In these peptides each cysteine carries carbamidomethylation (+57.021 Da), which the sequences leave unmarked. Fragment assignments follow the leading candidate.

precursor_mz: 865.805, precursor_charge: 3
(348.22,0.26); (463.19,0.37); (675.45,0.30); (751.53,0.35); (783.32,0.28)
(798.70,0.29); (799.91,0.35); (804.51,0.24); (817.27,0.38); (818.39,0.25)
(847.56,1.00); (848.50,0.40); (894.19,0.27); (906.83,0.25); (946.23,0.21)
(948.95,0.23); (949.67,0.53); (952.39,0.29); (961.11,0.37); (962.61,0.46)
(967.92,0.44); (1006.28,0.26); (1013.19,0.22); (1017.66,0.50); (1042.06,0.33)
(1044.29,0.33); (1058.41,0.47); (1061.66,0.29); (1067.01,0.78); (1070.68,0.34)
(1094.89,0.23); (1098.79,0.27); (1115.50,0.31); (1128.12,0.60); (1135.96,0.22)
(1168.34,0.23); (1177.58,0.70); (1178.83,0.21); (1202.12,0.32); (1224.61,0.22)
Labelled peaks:
348.22: y2 +YR(+10.01)
463.19: y3 +D
675.45: y5 +IV
962.61: y8 +STV
1061.66: y9 +V
961.11: b18++
1017.66: b19++ +I
1067.01: b20++ +V
Rank 1: K(+8.01)QLVDEIAEVLSNSVSTVIVDYR(+10.01) [highly likely]
Mods: a heavy SILAC label on K1 and a heavy SILAC label on R23 | Molecular formula: C101[13C]12H189N23[15N]6O39 | Calculated monoisotopic mass: 2594.3922 Da | Explained intensity: 23% | Bond coverage: 6 of 22 | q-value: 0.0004 | Protein: Large ribosomal subunit protein uL10 (rplJ, A6QEJ1) | Order not fixed by the main ion series: K1-S14, S16-V18, Y22-R23

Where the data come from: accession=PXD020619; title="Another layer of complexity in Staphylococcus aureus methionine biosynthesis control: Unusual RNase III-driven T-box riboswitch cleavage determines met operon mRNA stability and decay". The sample material stems from Staphylococcus aureus subsp. aureus str. Newman. Sample details: strain: Newman; material: cells; medium: chemically defined medium without methionine; treatment: methionine addition after methionine deprivation; dose: 10 mM methionine. The proteins had been digested by trypsin. MS2 resolution: low (0.5 m/z tolerance).